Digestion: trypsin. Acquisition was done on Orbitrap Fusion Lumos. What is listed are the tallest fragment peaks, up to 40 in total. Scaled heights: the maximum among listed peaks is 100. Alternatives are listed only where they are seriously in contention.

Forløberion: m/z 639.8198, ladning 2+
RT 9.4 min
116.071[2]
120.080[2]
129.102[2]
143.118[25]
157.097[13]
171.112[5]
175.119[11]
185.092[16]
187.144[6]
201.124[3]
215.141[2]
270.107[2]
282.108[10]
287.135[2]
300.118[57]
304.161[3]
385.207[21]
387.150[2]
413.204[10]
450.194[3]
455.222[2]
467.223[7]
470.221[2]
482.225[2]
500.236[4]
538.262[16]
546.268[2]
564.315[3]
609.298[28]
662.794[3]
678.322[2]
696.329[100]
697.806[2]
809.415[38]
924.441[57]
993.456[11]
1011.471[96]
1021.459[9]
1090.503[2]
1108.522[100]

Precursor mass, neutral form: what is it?
Taking the proton mass 1.00728 off the m/z and then multiplying by 2 gives 1277.625 Da.

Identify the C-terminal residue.
Arginine, R.

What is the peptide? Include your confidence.
GLPSDISAAYER, probability 0.99

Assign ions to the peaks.
y1+ +R (175.119), y2+ +E (304.161), y3+ +Y (467.223), y4+ +A (538.262), y5+ +A (609.298), y6+ +S (696.329), y7+ +I (809.415), y8+ +D (924.441), y9+ +S (1011.471), y10+ +P (1108.522), b2+ +GL (171.112), b5+ +PSD (470.221), y2-NH3+ (287.135), y3-NH3+ (450.194), y6-H2O+ (678.322), y9-H2O+ (993.456), y10-H2O+ (1090.503), a2+ (143.118), internal PS-CO (157.097), internal PS (185.092), internal IS (201.124), internal PSD-H2O (282.108), internal PSD (300.118), internal LPSD (413.204), internal PSDIS (500.236)

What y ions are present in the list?
y1, y2, y3, y4, y5, y6, y7, y8, y9 and y10.

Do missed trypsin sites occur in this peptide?
Count: 0.

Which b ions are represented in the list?
b2 and b5.

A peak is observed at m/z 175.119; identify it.
What appears at m/z 175.119 is y1+, namely the last residue (R), charge 1+.